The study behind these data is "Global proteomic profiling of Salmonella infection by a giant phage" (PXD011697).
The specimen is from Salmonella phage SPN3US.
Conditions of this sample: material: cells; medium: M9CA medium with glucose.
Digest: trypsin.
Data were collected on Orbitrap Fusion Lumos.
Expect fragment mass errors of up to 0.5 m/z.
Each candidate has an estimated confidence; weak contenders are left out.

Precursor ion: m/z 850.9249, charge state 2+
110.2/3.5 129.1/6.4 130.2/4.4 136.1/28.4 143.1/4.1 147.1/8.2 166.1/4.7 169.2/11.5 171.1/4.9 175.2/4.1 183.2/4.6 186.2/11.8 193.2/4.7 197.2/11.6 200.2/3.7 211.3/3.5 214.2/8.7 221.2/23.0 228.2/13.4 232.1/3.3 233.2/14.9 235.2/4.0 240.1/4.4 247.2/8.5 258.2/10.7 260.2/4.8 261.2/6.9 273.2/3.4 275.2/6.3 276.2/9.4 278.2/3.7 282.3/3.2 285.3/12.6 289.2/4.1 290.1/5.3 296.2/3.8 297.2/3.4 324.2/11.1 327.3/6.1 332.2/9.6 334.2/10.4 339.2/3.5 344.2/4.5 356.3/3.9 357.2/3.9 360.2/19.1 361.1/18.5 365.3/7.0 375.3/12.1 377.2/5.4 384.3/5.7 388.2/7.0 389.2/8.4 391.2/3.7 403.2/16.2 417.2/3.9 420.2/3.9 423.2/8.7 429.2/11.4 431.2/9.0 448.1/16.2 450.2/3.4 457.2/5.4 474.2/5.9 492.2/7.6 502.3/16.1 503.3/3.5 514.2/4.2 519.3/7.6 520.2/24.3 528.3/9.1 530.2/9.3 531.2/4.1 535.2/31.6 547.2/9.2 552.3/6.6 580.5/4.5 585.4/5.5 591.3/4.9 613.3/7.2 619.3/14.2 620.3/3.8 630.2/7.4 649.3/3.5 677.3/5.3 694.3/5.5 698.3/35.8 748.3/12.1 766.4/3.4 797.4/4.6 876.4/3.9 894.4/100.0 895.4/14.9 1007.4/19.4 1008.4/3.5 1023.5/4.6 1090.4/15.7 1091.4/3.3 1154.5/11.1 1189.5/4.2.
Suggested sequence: YGLNVM[Oxidation]IPVYC[Carbamidomethyl]VEK [very strong]
Molecular formula: C77H121N17O22S2
Calculated mass: 1699.8314 Da
Bonds covered: 12 of 13
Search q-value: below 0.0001
Protein match: Uncharacterized protein (SPN3US_0162, G5DEQ5)
Organism: Salmonella phage
Neutral mass: 1699.835 Da
Stretches of unproven order: Y1-G2
Marked peaks: y7 894.4, y5 698.3, y4 535.2, b2 221.2, y8 1007.4, b4 448.1, y7 13C 895.4, y3 375.3, y9 1154.5, y2-H2O 258.2, b3 334.2, y2 276.2, b5-NH3 530.2, b5 547.2, b4-NH3 431.2, y1 147.1, a5 519.3, y1-H2O 129.1, b6 694.3, b6-NH3 677.3, a2 193.2, y6 797.4, b5-NH3 13C 531.2, a4 420.2, y8 13C 1008.4